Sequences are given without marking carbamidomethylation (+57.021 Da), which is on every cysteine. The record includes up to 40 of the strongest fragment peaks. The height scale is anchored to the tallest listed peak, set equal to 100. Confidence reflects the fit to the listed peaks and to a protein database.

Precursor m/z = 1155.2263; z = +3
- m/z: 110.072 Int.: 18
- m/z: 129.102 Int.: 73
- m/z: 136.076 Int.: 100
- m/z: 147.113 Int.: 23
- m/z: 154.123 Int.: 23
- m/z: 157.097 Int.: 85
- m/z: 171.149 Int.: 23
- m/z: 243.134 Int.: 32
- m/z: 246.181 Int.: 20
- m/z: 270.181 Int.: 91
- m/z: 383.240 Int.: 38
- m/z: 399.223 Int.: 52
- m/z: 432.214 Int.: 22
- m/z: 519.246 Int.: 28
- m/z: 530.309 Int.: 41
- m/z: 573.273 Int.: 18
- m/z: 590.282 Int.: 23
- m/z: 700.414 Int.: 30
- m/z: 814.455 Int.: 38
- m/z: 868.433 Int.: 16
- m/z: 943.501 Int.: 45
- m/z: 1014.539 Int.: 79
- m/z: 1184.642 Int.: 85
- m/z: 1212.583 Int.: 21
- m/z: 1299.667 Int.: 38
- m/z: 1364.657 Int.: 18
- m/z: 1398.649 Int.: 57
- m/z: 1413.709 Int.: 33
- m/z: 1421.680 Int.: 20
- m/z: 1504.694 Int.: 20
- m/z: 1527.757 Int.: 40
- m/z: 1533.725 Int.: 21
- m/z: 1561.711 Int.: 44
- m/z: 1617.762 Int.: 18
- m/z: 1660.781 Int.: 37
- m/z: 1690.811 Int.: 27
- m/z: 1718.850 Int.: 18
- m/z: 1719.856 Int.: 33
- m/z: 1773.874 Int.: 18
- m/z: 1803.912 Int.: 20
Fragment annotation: {"y1": 147.113, "y2": 246.181, "y3": 383.240, "y4": 530.309, "y6": 700.414, "y7": 814.455, "y8": 943.501, "y9": 1014.539, "y11": 1184.642, "y12": 1299.667, "y13": 1413.709, "y14": 1527.757, "y15": 1690.811, "y16": 1803.912, "b1": 157.097, "b2": 270.181, "b3": 399.223, "b11": 1212.583, "b13": 1398.649, "b14": 1561.711, "b15": 1660.781, "b16": 1773.874, "a1": 129.102, "a14": 1533.725, "internal LE": 243.134, "imm(H)": 110.072, "imm(Y)": 136.076}
Likeliest peptide: (+43.01)-ILESQSSSSHLADYVLYNNDGLAENGIFHVK 0.70
Observed mass: 3462.657 Da

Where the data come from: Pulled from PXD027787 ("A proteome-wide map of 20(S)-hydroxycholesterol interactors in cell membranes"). The sample is from Mus musculus. Sample conditions: strain: NIH3T3; material: cell lysate; extract: biotinylated 20(S)-hydroxycholesterol probe pulldown. Cleaved with trypsin. Fragmentation was carried out by HCD.